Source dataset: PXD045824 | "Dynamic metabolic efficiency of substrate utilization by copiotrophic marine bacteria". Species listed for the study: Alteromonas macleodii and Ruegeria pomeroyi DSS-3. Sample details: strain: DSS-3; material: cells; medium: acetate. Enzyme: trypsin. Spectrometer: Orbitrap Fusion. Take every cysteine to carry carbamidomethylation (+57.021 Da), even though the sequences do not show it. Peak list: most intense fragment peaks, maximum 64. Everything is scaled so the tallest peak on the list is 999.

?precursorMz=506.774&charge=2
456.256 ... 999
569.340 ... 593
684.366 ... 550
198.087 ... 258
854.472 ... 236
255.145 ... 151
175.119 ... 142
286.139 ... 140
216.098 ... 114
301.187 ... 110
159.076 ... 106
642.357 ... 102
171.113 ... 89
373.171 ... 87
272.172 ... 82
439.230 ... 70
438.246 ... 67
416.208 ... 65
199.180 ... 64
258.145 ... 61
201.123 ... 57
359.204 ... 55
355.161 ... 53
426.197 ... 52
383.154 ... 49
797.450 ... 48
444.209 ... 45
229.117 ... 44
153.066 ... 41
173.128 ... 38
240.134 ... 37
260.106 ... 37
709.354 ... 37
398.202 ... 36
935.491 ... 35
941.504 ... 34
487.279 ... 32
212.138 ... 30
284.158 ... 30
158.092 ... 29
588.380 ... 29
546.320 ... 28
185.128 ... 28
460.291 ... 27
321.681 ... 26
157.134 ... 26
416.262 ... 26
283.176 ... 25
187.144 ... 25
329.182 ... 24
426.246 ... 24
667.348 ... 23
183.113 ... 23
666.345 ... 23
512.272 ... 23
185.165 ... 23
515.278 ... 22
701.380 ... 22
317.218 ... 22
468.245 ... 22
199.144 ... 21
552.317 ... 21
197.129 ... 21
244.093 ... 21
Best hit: ASGLDLPSPR, probability 99%
Elemental formula: C43H73N13O15
Calculated monoisotopic mass: 1011.5349 Da
Cleavages seen: 9 of 9
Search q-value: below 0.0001
Source protein: ATPase MipZ (SPO0689, Q5LVL1)
Taxon: Ruegeria pomeroyi
Assignments: 158.09 (y1-NH3), 159.08 (b2), 171.11 (int GL), 175.12 (y1), 198.09 (b3-H2O), 201.12 (int LD-CO), 216.10 (b3), 229.12 (int LD), 240.13 (int SGL-H2O), 255.15 (y2-NH3), 258.15 (int SGL), 272.17 (y2), 286.14 (int GLD), 301.19 (a4), 329.18 (b4), 359.20 (y3), 373.17 (int SGLD), 426.20 (b5-H2O), 438.25 (y4-H2O), 439.23 (y4-NH3), 444.21 (b5), 456.26 (y4), 552.32 (y5-NH3), 569.34 (y5), 684.37 (y6), 797.45 (y7), 854.47 (y8), 941.50 (y9)